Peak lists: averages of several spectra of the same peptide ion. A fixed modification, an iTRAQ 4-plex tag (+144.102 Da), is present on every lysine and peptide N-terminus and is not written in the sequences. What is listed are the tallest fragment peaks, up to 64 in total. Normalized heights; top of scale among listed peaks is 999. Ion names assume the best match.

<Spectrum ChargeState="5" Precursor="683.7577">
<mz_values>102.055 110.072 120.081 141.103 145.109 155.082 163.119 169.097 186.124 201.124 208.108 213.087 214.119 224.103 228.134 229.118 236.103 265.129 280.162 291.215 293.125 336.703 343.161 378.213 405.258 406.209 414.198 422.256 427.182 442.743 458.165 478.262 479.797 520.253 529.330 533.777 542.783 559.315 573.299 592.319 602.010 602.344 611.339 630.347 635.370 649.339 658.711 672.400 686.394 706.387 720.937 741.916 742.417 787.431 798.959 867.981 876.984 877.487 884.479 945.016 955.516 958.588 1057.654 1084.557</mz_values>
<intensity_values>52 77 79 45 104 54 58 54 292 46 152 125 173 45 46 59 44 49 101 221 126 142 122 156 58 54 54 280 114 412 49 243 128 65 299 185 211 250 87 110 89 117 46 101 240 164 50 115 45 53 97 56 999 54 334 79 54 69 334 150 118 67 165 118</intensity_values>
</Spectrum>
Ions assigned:
102.055: imm(E)
110.072: imm(H)
141.103: int(AP-28)
145.109: whole tag
155.082: int(PG)
169.097: int(AP)
186.124: int(NV-28)
201.124: int(IS)
213.087: int(PD)
214.119: int(NV)
228.134: int(IN)
229.118: int(DI)
280.162: y3^2
291.215: y1
336.703: y4^2
343.161: int(NVE)
414.198: int(NVEA)
422.256: y2
427.182: int(PDVD)
442.743: y6^2
478.262: y7^2
479.797: b6^2
529.330: b7^2
533.777: y8-18^2
542.783: y8^2
559.315: y3
573.299: b4
592.319: y9^2
635.370: b9^2
649.339: y10^2
672.400: y4
742.417: b11^2
787.431: y5
798.959: b12^2
876.984: b14-98^2
877.487: b14-98^2 isotope
884.479: y6
955.516: y7
958.588: b6
1057.654: b7
1084.557: y8
Best hit: LEGEIKVPDVDISS(+79.97)PGINVEAPDIHMK [probable, 85%]; alternatively LEGEIKVPDVDIS(+79.97)SPGINVEAPDIHMK [outside chance, 15%]
These differ only in where the modification sits.
Modifications: phosphorylation on S14; Elemental formula: C139[13C]9H245N35[15N]3O49PS; Monoisotopic mass: 3413.7519 Da; Order taken from the database: L1-E4, I5-K6, P8-D9, V10-D11, S13-I17

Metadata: Source organism: Mus musculus. Fragment ions were generated by HCD.